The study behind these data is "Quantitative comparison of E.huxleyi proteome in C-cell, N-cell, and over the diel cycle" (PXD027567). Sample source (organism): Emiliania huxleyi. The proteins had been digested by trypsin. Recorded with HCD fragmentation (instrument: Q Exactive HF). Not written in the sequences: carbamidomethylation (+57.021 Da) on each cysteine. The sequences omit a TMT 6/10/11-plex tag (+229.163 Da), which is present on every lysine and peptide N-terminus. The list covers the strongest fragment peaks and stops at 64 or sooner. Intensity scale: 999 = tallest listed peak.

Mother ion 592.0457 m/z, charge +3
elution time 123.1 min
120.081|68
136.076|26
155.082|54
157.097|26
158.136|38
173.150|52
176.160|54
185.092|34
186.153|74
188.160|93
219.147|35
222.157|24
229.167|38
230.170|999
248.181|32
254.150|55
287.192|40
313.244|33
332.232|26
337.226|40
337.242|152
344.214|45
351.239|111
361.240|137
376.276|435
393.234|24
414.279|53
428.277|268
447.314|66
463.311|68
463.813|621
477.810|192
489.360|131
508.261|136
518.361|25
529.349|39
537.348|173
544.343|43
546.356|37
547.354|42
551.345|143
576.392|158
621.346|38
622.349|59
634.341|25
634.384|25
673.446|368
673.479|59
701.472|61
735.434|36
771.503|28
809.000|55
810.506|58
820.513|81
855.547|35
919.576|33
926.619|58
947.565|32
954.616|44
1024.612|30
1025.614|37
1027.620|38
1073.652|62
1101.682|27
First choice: GGKPGVFPSLK, probability 0.99
Mods: only the fixed ones
Elemental formula: C75[13C]12H143N16[15N]3O19
Cleavages seen: 9 of 10
Source protein: Light harvesting protein (Lhcf23, R1EY91)
Residues whose order the peaks leave open: P4-G5
Marked peaks: 120.081 (F immonium), 230.170 (whole tag), 254.150 (int. PGV), 287.192 (b1+), 337.226 (y4++), 344.214 (b2+), 351.239 (b3++), 376.276 (y1+), 428.277 (b5++), 477.810 (b6++), 489.360 (y2+), 551.345 (b7++), 576.392 (y3+), 634.384 (b9-H2O++), 673.446 (y4+), 673.479 (a3+), 701.472 (b3+), 820.513 (y5+), 855.547 (b5+), 919.576 (y6+), 926.619 (a6+), 954.616 (b6+), 1073.652 (y8+), 1101.682 (b7+)